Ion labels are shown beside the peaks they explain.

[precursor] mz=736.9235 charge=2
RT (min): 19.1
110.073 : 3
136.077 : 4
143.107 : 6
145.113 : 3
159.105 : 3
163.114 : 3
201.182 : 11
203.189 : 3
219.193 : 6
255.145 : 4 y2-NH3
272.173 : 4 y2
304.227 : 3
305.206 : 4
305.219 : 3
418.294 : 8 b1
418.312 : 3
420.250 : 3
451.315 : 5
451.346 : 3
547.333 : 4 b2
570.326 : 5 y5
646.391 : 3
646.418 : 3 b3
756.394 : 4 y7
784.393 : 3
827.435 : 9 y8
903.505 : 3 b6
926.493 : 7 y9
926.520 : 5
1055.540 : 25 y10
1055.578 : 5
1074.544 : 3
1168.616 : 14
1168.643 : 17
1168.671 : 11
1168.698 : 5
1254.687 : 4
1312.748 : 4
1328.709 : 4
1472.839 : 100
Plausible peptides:
1. [iTRAQ8plex]-IEVAGENALPR (confidence 99%)
Modified residues: an iTRAQ 8-plex tag on the N-terminus; Elemental formula: C57[13C]7H109N18[15N]O20; Monoisotopic mass: 1471.8301 Da; Precursor mass error: +1.6 ppm; Intensity explained: 23%; Backbone bonds with an ion: 6 of 10; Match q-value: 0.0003; Observed mass: 1471.832 Da; Residues the ladder does not order: G5-E6, N7-L9, P10-R11

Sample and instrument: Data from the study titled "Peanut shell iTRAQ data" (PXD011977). Derived from Arachis hypogaea. Sample conditions: run type: fraction series; material: shell; extract: high-pH reversed-phase peptide fraction; itraq channels: mixed treatment conditions. Proteins were subjected to digestion with trypsin. The data come from TripleTOF 5600.